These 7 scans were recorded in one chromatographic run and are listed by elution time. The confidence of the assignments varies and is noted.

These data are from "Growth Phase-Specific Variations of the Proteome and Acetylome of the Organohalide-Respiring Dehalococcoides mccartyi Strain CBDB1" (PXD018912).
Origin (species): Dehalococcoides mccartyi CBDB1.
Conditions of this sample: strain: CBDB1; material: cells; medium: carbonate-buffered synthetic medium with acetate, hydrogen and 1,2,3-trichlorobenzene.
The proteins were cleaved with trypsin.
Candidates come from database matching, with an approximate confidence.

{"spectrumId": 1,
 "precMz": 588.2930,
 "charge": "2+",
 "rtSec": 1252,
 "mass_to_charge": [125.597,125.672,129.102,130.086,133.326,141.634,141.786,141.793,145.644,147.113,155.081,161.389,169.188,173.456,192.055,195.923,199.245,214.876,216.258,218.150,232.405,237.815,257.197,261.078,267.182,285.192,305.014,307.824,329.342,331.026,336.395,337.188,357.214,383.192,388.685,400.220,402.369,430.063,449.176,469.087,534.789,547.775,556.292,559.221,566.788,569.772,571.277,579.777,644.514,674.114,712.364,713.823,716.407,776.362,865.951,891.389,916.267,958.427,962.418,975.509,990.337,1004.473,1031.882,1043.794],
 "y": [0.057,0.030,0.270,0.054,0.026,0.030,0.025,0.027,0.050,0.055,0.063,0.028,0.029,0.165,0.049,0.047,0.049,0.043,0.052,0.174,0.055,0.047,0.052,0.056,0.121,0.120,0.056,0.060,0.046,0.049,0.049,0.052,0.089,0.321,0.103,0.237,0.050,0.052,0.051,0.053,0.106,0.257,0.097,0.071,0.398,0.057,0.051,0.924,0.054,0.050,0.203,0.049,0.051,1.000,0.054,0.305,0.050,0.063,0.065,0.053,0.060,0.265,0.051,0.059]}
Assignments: y(1) +K at 147.113 | y(2) +A at 218.150 | y(7) at 776.362 | y(7)²⁺ at 388.685 | y(8) +D at 891.389 | y(9) +I at 1004.473 | b(2) +(+43.01)-KI at 285.192 | b(3) +D at 400.220 | b(8) at 958.427 | y(1)-H2O at 129.102 | y(1)-NH3 at 130.086 | y(7)-CH4SO at 712.364 | b(2)-H2O at 267.182 | b(3)-NH3 at 383.192 | a(2) at 257.197 | p-CH4SO²⁺ at 556.292 | p-NH3²⁺ at 579.777 | internal-PM(+15.99)QGE at 559.221
Interpretation: (+43.01)-KIDPM(+15.99)QGEAK
Reliability: moderate
Other contenders: K(+43.01)IDPM(+15.99)QGEAK, very weak

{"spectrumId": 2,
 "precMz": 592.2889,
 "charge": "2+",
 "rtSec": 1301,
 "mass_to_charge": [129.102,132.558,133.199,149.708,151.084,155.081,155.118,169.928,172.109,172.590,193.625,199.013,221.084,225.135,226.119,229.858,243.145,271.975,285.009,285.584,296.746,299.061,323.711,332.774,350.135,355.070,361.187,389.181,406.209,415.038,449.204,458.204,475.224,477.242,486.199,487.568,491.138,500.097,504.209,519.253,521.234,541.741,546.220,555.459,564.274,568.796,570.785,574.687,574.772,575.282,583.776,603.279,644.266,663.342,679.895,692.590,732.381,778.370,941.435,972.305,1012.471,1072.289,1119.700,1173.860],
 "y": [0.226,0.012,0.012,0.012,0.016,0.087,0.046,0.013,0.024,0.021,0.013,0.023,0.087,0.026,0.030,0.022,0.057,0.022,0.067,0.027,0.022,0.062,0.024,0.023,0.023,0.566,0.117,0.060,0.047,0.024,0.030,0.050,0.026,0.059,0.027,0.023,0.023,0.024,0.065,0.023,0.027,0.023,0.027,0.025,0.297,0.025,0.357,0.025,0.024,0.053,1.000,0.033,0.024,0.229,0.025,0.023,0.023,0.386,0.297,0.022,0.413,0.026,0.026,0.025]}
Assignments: y(4) at 477.242 | y(5) +S at 564.274 | y(6) +V at 663.342 | y(7) +D at 778.370 | y(8) +Y at 941.435 | y(9) +A at 1012.471 | b(1) +(+43.01)-K at 172.109 | b(2) +A at 243.145 | b(3) +Y at 406.209 | b(4) +D at 521.234 | b(2)-H2O at 225.135 | b(2)-NH3 at 226.119 | b(3)-NH3 at 389.181 | b(4)-NH3 at 504.209 | b(5)-NH3 at 603.279 | p-NH3²⁺ at 583.776 | internal-AYD at 350.135 | internal-AYDV at 449.204
Interpretation: (+43.01)-KAYDVSSQSR
Reliability: strong

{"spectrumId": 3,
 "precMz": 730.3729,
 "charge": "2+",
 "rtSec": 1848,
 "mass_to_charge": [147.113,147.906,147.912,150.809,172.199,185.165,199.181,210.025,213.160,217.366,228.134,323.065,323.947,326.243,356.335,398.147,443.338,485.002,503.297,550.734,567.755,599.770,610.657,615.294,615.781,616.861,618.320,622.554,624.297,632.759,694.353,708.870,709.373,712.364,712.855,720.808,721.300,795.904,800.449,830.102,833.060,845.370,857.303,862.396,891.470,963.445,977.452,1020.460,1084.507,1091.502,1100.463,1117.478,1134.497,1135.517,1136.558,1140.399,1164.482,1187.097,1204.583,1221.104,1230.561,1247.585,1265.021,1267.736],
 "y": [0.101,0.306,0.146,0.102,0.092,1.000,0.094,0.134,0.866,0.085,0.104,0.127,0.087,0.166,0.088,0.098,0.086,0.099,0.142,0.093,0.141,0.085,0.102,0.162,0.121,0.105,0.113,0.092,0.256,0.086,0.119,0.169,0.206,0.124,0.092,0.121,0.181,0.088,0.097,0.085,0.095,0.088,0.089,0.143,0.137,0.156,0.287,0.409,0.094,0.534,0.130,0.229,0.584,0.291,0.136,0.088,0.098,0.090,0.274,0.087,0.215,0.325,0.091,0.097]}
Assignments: y(1) +K at 147.113 | y(4) +K(+43.01)NA at 503.297 | y(5) +D at 618.320 | y(7) +DE at 862.396 | y(8) +T at 963.445 | y(9) +G at 1020.460 | y(10) +N at 1134.497 | y(10)²⁺ at 567.755 | y(11) +I at 1247.585 | y(11)²⁺ at 624.297 | b(2) +VI at 213.160 | b(3) +I at 326.243 | y(7)-NH3 at 845.370 | y(10)-NH3 at 1117.478 | y(11)-NH3 at 1230.561 | y(11)-H2O²⁺ at 615.294 | y(11)-NH3²⁺ at 615.781 | a(2) at 185.165 | internal-IN at 228.134
Interpretation: VIINGTDEDK(+43.01)NAK
Reliability: moderate
Other contenders: VIINGTDEDKNAK(+43.01), very weak

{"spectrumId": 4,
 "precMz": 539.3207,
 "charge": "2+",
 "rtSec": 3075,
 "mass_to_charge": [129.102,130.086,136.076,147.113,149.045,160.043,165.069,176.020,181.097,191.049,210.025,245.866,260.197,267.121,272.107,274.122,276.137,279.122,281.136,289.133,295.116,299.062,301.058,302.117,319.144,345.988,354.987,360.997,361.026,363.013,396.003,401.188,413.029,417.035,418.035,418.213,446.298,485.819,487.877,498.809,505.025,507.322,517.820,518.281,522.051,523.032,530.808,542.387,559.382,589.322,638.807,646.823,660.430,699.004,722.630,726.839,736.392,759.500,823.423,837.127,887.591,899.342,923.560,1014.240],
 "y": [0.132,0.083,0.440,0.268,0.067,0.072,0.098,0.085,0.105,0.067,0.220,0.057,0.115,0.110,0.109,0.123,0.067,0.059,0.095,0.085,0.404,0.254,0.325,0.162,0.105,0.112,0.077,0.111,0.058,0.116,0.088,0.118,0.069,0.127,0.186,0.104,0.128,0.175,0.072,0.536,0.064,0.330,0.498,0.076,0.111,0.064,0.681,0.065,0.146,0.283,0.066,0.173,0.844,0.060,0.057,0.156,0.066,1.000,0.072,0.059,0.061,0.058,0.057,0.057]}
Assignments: y(1) +K at 147.113 | y(2) +I at 260.197 | y(4) +SV at 446.298 | y(5) +L at 559.382 | y(6) +T at 660.430 | y(7) +V at 759.500 | y(8) +K at 887.591 | b(1) +(+43.01)-M(+15.99) at 191.049 | b(2) +K at 319.144 | b(3) +V at 418.213 | y(1)-H2O at 129.102 | y(1)-NH3 at 130.086 | b(2)-NH3 at 302.117 | b(3)-NH3 at 401.188 | p-CH4SO²⁺ at 507.322 | p-NH3²⁺ at 530.808
Interpretation: (+43.01)-M(+15.99)KVTLSVIK
Reliability: strong

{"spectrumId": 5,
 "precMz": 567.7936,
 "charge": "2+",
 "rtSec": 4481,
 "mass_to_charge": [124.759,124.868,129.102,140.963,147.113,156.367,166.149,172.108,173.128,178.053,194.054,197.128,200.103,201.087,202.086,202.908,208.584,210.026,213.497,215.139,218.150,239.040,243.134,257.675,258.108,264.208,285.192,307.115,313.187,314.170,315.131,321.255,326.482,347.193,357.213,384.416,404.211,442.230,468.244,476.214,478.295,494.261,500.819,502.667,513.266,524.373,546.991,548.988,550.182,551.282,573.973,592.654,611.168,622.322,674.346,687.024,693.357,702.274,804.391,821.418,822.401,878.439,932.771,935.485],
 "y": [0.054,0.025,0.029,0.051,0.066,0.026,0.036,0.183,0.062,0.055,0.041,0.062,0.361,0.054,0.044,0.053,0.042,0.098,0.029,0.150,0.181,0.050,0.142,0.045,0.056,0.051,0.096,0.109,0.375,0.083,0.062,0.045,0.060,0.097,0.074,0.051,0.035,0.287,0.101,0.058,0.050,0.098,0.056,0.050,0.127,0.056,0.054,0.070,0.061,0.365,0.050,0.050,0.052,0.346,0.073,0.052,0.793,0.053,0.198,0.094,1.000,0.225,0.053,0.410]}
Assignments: y(1) +K at 147.113 | y(2) +A at 218.150 | y(3) +E at 347.193 | y(4) +F at 494.261 | y(5) +G at 551.282 | y(6) +A at 622.322 | y(7) +A at 693.357 | y(8) +E at 822.401 | y(9) +I at 935.485 | y(9)²⁺ at 468.244 | b(2) +(+43.01)-GV at 200.103 | b(3) +I at 313.187 | b(4) +E at 442.230 | b(5) +A at 513.266 | y(1)-H2O at 129.102 | y(8)-H2O at 804.391 | a(2) at 172.108 | a(3) at 285.192 | internal-EA at 201.087 | internal-IE-CO at 215.139 | internal-IE at 243.134 | internal-IEA at 314.170
Interpretation: (+43.01)-GVIEAAGFEAK
Reliability: strong

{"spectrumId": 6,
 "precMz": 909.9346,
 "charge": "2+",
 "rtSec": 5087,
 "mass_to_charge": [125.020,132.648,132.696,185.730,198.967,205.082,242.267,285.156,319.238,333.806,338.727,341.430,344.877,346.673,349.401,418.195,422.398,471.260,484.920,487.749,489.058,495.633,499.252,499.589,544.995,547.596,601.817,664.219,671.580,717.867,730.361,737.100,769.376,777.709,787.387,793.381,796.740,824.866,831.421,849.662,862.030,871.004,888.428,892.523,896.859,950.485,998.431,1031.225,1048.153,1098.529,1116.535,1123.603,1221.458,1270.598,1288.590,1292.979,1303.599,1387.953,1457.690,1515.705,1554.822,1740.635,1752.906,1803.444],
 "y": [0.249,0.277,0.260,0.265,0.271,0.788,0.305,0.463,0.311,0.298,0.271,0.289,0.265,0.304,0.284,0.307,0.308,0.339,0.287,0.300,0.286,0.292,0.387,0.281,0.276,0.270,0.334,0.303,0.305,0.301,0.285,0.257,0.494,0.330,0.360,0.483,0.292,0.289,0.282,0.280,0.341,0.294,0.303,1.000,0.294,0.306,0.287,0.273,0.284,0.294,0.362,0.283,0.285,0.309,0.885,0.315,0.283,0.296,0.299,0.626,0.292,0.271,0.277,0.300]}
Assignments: y(2) +AD at 205.082 | y(5) +GGV at 418.195 | b(8) at 787.387 | b(9) +T at 888.428 | b(11) +DI at 1116.535 | b(13) +DG at 1288.590 | b(16) +IGG at 1515.705 | b(8)-H2O at 769.376 | b(11)-H2O at 1098.529 | b(13)-H2O at 1270.598 | internal-GIGG at 285.156
Interpretation: GIGTETEVTDIDGIGGVAD
Reliability: moderate

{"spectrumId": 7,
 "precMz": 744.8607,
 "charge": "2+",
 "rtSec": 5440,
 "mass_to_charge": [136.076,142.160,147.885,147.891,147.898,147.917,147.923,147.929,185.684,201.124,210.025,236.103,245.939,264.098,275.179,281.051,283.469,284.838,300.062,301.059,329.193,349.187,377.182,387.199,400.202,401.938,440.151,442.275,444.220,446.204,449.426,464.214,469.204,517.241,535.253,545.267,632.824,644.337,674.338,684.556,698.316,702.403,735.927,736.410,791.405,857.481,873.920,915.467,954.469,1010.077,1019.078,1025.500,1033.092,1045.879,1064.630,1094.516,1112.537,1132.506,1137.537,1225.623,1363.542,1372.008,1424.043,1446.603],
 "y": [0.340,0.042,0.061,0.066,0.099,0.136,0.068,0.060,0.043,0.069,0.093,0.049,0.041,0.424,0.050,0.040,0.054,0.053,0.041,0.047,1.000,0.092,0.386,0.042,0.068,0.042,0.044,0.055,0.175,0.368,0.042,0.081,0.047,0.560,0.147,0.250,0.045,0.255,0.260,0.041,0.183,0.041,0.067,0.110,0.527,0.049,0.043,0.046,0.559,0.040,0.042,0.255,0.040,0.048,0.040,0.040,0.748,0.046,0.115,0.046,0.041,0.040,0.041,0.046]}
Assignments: y(3) +PGR at 329.193 | y(4) +D at 444.220 | y(5) +T at 545.267 | y(6) +V at 644.337 | y(7) +F at 791.405 | y(8) +Y at 954.469 | y(9) +A at 1025.500 | y(10) +S at 1112.537 | y(11) +I at 1225.623 | b(2) +(+43.01)-GY at 264.098 | b(3) +I at 377.182 | b(4) +S at 464.214 | b(5) +A at 535.253 | b(6) +Y at 698.316 | y(7)-H2O²⁺ at 387.199 | b(4)-H2O at 446.204 | b(5)-H2O at 517.241 | a(2) at 236.103 | a(3) at 349.187 | internal-IS at 201.124 | imm Y at 136.076
Interpretation: (+43.01)-GYISAYFVTDPGR
Reliability: strong